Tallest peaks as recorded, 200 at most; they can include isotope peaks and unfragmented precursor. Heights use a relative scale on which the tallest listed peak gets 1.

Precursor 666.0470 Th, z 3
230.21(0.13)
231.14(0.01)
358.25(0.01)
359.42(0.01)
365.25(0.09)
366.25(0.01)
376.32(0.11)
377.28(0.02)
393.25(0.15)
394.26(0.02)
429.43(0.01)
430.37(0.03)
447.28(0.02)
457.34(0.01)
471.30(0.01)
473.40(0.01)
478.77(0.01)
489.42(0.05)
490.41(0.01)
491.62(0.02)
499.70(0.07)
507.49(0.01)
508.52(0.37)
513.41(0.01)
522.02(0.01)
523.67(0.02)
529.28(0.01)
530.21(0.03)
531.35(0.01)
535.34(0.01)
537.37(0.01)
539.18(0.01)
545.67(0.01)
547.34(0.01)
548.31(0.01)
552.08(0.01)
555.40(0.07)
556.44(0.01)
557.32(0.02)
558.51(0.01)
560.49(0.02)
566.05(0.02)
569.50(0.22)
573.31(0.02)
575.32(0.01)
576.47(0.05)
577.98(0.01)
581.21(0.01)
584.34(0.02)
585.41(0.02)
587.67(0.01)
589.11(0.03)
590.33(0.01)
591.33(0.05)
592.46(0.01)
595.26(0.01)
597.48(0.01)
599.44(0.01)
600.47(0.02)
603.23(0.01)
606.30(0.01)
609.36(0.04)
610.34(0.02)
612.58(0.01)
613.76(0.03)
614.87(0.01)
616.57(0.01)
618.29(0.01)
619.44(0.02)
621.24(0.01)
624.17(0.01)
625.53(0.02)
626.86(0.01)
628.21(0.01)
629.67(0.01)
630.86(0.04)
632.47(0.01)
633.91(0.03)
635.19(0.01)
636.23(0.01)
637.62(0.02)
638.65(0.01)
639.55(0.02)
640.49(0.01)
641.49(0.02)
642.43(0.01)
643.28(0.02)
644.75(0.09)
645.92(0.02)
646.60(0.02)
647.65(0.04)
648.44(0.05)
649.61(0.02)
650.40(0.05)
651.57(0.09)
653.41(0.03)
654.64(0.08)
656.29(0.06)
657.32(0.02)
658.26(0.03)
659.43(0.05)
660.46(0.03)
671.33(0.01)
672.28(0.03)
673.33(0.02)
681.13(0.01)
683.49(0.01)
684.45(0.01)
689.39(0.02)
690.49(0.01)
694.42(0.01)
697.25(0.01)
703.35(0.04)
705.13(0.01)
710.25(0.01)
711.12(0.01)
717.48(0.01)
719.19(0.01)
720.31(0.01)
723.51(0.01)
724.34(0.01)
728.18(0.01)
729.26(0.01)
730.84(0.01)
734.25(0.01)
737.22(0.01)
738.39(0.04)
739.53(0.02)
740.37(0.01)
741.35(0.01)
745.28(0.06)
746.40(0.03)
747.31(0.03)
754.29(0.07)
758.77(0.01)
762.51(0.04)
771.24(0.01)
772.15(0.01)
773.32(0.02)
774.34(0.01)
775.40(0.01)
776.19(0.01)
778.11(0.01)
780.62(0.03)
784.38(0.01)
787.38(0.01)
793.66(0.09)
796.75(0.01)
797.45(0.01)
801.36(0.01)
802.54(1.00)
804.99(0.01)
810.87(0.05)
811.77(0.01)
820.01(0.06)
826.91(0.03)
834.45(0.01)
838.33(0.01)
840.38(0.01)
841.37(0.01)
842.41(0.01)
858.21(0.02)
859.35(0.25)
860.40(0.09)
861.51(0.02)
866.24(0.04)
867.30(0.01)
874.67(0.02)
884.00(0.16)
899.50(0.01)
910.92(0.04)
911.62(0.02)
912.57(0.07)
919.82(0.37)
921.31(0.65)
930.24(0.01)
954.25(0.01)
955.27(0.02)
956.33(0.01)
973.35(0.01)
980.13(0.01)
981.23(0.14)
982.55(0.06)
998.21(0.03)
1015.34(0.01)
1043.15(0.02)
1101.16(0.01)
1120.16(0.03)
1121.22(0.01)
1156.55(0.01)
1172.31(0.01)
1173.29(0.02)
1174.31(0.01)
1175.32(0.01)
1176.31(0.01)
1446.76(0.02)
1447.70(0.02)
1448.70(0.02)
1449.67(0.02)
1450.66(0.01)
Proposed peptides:
  [+229.1629]-YPTFQDRPVSSLK[+229.1629] | 0.99
PTMs: a TMT 6/10/11-plex tag on the N-terminus and a TMT 6/10/11-plex tag on K13; Elemental formula: C86[13C]8H148N20[15N]2O25; Calculated monoisotopic mass: 1995.1195 Da; From protein: SH3 domain-binding protein 4 (SH3BP4, Q9P0V3)
Peak assignments: y1 376.32, y2 489.42, y3 576.47, y5 762.51, y6 859.35, y6 2+ 430.37, y7 2+ 508.52, y8 2+ 566.05, y10 2+ 703.35, y12 2+ 802.54, b1 393.25, b3 591.33, b4 738.39, b5 866.24, b6 981.23, b7 2+ 569.50, b12 2+ 810.87, y12-H2O 2+ 793.66, a1 365.25, y1 iso1 377.28, b1 iso1 394.26, y2 iso1 490.41, b3 iso1 592.46, b4 iso1 739.53, y6 iso1 860.40, b5 iso1 867.30

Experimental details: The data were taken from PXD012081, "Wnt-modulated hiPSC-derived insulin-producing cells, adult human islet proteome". The analysed material came from Homo sapiens. Sample details: run type: fraction series; material: hiPSC-derived pancreatic endocrine cells and adult pancreatic islets (mixed in TMT pool); extract: basic pH reversed-phase peptide fraction. The protein sample was treated with trypsin for digestion. Mass spectrometer: Orbitrap Fusion. Fragmentation method: CID. Fragment masses are of low resolution, good to about 0.5 m/z.